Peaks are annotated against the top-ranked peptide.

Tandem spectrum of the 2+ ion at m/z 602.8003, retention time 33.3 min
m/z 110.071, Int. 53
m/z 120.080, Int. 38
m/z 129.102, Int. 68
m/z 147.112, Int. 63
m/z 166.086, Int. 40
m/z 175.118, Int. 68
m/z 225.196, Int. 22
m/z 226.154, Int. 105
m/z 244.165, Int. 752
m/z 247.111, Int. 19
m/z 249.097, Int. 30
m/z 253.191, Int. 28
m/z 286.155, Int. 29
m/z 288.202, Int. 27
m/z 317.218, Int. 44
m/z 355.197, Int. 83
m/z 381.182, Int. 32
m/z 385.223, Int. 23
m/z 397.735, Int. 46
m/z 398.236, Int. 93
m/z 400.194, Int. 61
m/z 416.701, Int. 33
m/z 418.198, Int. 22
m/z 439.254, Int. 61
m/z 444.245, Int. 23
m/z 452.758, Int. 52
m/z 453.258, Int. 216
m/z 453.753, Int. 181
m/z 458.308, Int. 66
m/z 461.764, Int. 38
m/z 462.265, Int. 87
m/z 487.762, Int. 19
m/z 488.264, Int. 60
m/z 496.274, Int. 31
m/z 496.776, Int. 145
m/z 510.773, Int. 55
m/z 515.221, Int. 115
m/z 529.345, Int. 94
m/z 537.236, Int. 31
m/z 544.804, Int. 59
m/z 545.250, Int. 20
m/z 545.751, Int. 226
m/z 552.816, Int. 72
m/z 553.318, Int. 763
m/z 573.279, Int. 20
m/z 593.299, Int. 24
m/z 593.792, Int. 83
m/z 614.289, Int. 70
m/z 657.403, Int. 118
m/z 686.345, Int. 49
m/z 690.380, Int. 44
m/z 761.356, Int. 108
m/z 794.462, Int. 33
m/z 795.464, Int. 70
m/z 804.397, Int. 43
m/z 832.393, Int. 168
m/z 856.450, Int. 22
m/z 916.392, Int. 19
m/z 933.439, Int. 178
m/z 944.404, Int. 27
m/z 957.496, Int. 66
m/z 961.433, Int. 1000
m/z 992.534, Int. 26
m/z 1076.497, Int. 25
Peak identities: {"120.08": "Imm-F", "129.10": "y1-H2O", "147.11": "y1", "226.15": "y2-H2O", "244.17": "y2", "355.20": "y3-H2O", "381.18": "b7++", "400.19": "b4", "416.70": "b8++", "444.25": "y4", "515.22": "b5", "593.79": "prec-H2O++", "614.29": "b6", "690.38": "y6", "761.36": "b7", "804.40": "a8", "832.39": "b8", "933.44": "a9", "944.40": "b9-NH3", "961.43": "b9"}
Top candidate: RGADDVFAEPK
Probability correct: 0.99
Modified residues: none; Formula: C52H81N15O18; Error: -2.0 ppm; Backbone bonds with an ion: 7 of 10; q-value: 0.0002; Order not shown by the fragments: R1-D4

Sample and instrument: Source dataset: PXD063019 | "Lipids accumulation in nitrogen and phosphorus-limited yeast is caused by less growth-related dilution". Species listed for the study: Yarrowia lipolytica and Rhodotorula toruloides. Experimental condition: strain: IFO0880; material: cells; method: label-free data-dependent acquisition, Orbitrap Fusion Lumos. The protein sample was treated with trypsin for digestion. How were the ions fragmented? By HCD.